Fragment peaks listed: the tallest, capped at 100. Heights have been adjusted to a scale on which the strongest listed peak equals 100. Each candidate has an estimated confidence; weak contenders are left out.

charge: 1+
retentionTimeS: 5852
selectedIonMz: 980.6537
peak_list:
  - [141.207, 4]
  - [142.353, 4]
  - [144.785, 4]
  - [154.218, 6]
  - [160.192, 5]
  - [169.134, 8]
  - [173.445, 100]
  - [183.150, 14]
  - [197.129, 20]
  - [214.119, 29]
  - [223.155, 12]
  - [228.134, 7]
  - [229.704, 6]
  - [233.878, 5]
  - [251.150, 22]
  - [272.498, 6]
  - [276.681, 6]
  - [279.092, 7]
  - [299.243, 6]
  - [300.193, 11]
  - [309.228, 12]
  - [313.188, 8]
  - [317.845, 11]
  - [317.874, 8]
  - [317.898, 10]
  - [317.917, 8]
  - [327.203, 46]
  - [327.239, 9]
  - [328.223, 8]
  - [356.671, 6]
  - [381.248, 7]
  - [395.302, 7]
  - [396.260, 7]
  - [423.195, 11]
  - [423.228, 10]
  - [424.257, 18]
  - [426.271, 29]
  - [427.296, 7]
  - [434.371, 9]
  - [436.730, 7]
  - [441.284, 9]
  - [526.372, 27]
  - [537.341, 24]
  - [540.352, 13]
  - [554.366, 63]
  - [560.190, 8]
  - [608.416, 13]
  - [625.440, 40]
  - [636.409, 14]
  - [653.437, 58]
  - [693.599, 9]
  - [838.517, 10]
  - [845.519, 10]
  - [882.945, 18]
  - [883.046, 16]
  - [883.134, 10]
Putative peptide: KVVNIVPVI (99%)
Modified residues: none
Chemical formula: C47H85N11O11
Calculated monoisotopic mass: 979.6430 Da
Precursor error: +3.5 ppm
Share of listed intensity explained: 43%
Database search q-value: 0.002
Source protein: Septin-9 (SEPTIN9, Q9UHD8)
Taxon: Homo sapiens
Neutral mass: 979.646 Da
Order taken from the database: K1-V3, P7-I9
Fragment matches:
328.223: y3
427.296: y4
327.239: b3
441.284: b4
554.366: b5
653.437: b6
424.257: b4-NH3
537.341: b5-NH3
636.409: b6-NH3
299.243: a3
526.372: a5
625.440: a6
313.188: internal VVN
327.203: internal VNI
426.271: internal VVNI

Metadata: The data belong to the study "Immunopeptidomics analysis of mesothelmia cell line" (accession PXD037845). Taxon: Homo sapiens. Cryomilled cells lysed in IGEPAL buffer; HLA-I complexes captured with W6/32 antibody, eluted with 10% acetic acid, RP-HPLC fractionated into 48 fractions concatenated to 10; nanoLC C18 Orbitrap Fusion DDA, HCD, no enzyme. Peptides analyzed as is, no protease digest. Data were collected on Orbitrap Fusion.